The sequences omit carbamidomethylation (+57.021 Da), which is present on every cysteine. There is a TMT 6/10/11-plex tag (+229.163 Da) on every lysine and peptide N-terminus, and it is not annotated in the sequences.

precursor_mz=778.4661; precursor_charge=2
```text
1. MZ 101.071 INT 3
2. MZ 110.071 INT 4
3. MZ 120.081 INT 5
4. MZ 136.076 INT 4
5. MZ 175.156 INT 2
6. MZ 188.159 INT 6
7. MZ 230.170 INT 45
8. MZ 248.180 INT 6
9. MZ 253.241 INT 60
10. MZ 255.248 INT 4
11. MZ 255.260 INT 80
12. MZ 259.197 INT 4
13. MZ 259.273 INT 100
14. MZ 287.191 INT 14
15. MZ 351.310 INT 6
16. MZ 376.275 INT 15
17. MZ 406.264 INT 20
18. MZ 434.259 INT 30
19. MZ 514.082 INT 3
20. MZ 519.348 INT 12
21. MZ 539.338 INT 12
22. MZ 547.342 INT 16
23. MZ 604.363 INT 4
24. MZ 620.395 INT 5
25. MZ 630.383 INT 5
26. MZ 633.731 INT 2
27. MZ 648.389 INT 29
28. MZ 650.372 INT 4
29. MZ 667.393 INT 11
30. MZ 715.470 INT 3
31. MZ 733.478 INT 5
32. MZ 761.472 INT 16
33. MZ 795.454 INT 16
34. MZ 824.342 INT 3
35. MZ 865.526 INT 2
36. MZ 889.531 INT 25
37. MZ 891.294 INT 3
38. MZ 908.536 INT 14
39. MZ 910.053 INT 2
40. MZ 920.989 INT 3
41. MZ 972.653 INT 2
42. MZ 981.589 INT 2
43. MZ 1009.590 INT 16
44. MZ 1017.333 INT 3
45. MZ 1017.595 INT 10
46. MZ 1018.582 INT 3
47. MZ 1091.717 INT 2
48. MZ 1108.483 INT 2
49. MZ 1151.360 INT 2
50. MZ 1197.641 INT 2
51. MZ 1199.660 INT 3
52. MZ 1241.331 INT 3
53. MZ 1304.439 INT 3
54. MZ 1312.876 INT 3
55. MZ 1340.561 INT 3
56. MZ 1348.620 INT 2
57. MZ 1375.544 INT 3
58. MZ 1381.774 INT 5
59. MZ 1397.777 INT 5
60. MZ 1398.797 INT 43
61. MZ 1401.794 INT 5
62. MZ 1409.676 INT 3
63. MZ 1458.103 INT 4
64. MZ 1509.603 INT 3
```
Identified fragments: {"101.071": "Q immonium", "120.081": "F immonium", "136.076": "Y immonium", "230.170": "tag ion", "259.197": "a1", "287.191": "b1", "376.275": "y1", "406.264": "a2", "434.259": "b2", "519.348": "a3", "539.338": "y2", "547.342": "b3", "620.395": "a4", "630.383": "b4-H2O", "648.389": "b4", "650.372": "y3-NH3", "667.393": "y3", "733.478": "a5", "761.472": "b5", "795.454": "y4", "889.531": "b6", "908.536": "y5", "1009.590": "y6", "1017.595": "b7"}
Putative peptide: GFITLQQYK (confident, 99%)
Monoisotopic mass: 1554.9176 Da
Cleavages seen: 8 of 8
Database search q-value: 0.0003
Protein match: EF-hand domain-containing protein (MGAL_10B030447, A0A8B6F888)
Residues: 88-96

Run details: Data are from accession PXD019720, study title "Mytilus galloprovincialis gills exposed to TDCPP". Sampled organism(s): Mytilus galloprovincialis. Experimental condition: run type: fraction series; material: gills; mixed conditions: control, solvent control (acetone) and TDCPP 10 µg/L at 7 and 28 days; extract: high pH reversed-phase peptide fraction; fraction: fraction 8. The enzyme used for digestion was trypsin. Recorded on LTQ Orbitrap Elite.